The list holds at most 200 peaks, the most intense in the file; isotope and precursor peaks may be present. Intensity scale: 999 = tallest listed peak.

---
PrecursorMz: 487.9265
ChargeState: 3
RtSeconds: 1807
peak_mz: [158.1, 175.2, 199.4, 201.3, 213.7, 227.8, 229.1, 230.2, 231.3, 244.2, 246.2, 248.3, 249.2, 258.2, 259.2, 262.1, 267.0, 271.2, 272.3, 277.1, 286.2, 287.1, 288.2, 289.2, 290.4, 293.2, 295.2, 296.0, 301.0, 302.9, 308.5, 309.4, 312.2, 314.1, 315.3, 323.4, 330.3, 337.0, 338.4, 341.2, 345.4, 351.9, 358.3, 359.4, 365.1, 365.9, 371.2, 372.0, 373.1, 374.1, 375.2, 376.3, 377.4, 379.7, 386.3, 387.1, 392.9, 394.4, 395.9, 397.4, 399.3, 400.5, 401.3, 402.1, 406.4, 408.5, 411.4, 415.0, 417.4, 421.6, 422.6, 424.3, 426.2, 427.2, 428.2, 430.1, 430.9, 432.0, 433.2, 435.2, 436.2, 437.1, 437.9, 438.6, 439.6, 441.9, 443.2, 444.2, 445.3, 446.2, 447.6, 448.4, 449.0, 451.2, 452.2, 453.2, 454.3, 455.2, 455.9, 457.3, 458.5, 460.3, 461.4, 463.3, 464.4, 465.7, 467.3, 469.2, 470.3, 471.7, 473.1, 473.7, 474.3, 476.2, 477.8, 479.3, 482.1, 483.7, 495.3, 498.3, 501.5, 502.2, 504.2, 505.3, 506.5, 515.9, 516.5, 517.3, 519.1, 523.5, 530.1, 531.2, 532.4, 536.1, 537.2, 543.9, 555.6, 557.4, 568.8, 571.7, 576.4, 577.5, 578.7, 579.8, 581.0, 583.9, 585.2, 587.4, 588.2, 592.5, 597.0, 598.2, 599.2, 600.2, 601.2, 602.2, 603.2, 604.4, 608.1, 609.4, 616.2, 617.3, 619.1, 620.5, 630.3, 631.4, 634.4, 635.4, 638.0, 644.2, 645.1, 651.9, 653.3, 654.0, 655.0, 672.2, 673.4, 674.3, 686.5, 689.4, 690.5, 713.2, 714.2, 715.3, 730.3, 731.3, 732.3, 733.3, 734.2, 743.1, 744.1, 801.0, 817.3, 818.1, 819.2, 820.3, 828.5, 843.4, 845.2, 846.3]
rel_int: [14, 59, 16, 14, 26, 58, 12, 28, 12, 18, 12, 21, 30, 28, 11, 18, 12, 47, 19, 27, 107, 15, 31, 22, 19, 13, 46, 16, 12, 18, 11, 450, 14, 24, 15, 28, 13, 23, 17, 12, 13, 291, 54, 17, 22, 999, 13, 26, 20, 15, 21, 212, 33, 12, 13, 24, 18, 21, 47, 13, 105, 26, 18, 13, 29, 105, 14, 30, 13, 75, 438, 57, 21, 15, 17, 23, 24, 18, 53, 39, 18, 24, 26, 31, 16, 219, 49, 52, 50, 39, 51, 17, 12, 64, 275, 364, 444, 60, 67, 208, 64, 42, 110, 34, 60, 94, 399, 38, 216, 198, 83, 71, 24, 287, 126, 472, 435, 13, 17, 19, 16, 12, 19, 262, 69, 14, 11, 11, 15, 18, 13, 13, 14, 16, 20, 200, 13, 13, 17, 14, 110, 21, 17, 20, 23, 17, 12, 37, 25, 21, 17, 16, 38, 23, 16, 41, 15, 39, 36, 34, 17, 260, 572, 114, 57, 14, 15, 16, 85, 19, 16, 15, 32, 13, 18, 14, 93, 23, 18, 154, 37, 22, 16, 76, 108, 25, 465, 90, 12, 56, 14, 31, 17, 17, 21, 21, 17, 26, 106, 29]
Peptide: (tmt)-SHYLLNESNR
Match probability: 99%
Modified residues: a TMT 6/10/11-plex tag on the N-terminus
Theoretical neutral mass: 1460.7575 Da
Matched intensity: 43%
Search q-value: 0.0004
Protein's organism: Homo sapiens
Measured neutral mass: 1460.758 Da
Stretches of unproven order: S1-H2, S8-R10
Fragment ions: b4++ at 365.9; y5+ at 619.1; b6++ at 479.3; y6+ at 732.3; b3++ at 309.4; b2+ at 454.3; b5++ at 422.6; prec-H2O+++ at 482.1; y4+ at 505.3; b3+ at 617.3; b6-H2O++ at 470.3; y3+ at 376.3; b7++ at 543.9; b4+ at 730.3; y6+ 13C at 733.3; b2+ 13C at 455.2; y3+ 13C at 377.4; b5+ at 843.4; b4+ 13C at 731.3

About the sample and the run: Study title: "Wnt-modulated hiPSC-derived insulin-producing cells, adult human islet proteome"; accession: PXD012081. The biological material was derived from Homo sapiens. Digestion protease: trypsin. Acquired on Orbitrap Fusion with CID. Fragments were measured at unit resolution, so match them within 0.5 m/z.